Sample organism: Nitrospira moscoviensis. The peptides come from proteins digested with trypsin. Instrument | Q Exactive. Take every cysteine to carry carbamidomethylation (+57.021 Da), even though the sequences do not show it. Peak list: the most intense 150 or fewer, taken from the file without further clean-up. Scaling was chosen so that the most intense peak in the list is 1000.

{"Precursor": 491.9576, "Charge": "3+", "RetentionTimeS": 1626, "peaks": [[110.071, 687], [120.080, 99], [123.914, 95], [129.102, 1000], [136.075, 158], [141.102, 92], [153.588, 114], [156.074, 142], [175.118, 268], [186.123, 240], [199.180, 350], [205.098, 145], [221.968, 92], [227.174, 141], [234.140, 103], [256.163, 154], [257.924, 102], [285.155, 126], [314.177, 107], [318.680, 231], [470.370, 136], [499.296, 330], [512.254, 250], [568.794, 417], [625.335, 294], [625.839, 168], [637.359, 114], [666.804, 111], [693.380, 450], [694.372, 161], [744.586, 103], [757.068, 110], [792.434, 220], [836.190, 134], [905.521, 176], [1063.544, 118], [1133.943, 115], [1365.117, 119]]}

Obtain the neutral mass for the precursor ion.
Computed: 1472.851 Da. Method: (m/z − 1.00728) × 3.

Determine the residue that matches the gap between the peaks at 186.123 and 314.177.
Spacing 128.054 -> glutamine (Q), residue mass 128.059.

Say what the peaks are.
y1 at 175.118 | y5 at 499.296 | y6++ at 318.680 | y7 at 693.380 | y8 at 792.434 | y9 at 905.521 | b2 at 186.123 | b3 at 314.177 | int GVV at 256.163 | int QGV at 285.155 | H immonium at 110.071

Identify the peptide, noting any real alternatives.
GKQGVVLVGHGGIPR (0.99)

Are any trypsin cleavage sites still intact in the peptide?
The missed-cleavage count is 1, with no cut after K2.

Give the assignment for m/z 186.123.
The ion b2 accounts for m/z 186.123: the first 2 residues (GK), charge 1+.